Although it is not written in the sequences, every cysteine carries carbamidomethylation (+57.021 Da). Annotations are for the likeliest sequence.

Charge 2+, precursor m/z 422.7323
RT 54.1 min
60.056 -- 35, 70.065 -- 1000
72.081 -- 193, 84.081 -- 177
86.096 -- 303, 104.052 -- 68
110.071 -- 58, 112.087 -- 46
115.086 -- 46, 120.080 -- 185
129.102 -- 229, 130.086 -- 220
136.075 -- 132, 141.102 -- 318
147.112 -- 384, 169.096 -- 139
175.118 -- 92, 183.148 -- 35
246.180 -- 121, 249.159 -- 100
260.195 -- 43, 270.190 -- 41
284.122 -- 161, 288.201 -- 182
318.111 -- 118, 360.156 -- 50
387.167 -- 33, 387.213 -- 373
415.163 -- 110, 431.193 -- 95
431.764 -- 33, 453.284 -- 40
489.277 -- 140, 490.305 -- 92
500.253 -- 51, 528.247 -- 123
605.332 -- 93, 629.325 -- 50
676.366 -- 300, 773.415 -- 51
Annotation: 70.07 [immonium P], 72.08 [immonium V], 84.08 [immonium K-NH3], 86.10 [immonium L/I], 104.05 [immonium M], 129.10 [y1-H2O], 130.09 [y1-NH3], 141.10 [a2], 147.11 [y1], 169.10 [b2], 246.18 [y2], 284.12 [PAD internal], 318.11 [ADM internal], 360.16 [DML internal], 387.21 [y7²⁺], 415.16 [PADM internal], 431.19 [ADML internal], 490.31 [y4], 528.25 [PADML internal], 605.33 [y5], 676.37 [y6], 773.42 [y7]
Hits:
- APADMLVK, probability 99%
Molecular formula: C37H65N9O11S | Theoretical neutral mass: 843.4524 Da | Explained intensity: 78% | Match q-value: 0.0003 | Taxon: Mytilus edulis | Precursor neutral mass: 843.450 Da

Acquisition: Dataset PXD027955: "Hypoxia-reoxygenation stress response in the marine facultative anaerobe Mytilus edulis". The material is from Mytilus edulis. Recorded for this sample: material: digestive gland mitochondria; extract: phosphoprotein enrichment; treatment: hypoxia-reoxygenation (10 min anoxia, 15 min reoxygenation). Enzymatic digestion was performed using trypsin. Instrument used: Q Exactive.